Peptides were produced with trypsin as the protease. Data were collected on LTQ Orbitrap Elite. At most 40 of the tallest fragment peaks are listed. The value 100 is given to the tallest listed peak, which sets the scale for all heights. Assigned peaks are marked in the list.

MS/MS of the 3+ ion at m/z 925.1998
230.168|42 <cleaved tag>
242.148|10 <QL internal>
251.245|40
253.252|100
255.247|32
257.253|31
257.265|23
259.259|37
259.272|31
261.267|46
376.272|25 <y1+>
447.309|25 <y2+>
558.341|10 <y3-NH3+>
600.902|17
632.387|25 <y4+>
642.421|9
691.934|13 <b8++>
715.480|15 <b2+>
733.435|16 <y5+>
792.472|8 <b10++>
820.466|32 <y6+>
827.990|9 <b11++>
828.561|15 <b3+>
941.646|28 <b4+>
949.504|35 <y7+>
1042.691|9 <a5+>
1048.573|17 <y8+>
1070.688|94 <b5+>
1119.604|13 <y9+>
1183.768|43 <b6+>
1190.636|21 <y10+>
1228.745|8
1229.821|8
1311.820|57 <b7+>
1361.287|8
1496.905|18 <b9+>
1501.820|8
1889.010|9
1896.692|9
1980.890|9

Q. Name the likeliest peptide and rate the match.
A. [TMT6plex]-K[TMT6plex]QLLELQANSAAVESTGQAK[TMT6plex] (0.99)

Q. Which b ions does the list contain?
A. b2, b3, b4, b5, b6, b7, b8, b9, b10 and b11.